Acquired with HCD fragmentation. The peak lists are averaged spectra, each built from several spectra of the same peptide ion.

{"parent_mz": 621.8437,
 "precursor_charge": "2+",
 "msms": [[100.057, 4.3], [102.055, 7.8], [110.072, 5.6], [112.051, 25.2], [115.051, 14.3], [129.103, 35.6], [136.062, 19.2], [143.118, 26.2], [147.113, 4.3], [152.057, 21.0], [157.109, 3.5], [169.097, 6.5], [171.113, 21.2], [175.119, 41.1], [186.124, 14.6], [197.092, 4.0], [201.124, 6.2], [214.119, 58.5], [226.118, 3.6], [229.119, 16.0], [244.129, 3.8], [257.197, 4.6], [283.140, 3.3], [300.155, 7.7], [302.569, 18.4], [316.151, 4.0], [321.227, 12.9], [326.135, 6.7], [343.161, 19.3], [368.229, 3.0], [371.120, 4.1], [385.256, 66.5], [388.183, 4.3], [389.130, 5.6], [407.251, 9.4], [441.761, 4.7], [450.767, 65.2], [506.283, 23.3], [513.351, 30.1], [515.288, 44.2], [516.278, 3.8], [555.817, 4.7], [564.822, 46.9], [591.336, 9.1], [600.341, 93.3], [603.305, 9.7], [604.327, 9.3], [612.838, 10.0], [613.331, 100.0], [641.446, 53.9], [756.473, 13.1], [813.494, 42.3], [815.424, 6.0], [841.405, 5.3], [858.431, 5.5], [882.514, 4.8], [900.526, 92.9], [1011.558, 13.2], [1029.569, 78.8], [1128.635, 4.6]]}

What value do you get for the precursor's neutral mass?
Taking the proton mass 1.00728 off the m/z and then multiplying by 2 gives 1241.673 Da.

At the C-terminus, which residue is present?
The residue is arginine (R).

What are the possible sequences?
[Carbamyl]-AVESGDKKPLR
Confidence in the match: 99%

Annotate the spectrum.
prec-17(2+) (613.331); y8 (900.526); y9 (1029.569); y3 (385.256); y8(2+) (450.767); b2 (214.119); y5 (641.446); y10(2+) (564.822); y9(2+) (515.288); y7 (813.494); y1 (175.119); y4 (513.351); y9-18(2+) (506.283); b3 (343.161); internal-VE (229.119); a2 (186.124); b1 (115.051); y9-18 (1011.558); y6 (756.473); y5(2+) (321.227); prec-18(2+) (612.838); y7(2+) (407.251); Imm-E (102.055); internal-VE-28 (201.124); internal-ESGD (389.130); b8 (858.431); b8-17 (841.405); y8-18 (882.514); y8-18(2+) (441.761); y10-18(2+) (555.817); y10 (1128.635); internal-KK (257.197); internal-SGDK (388.183); internal-VES (316.151); internal-DK (244.129); y1-18 (157.109); y3-17 (368.229)

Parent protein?
Small ribosomal subunit protein uS19 (rpsS, P0A7U3), residues 22 to 32.

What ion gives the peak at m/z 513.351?
Identity of m/z 513.351: y4 - the last 4 residues (KPLR), charge 1+.

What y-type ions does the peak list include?
y1, y3, y4, y5, y6, y7, y8, y9 and y10.

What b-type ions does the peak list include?
b1, b2, b3 and b8.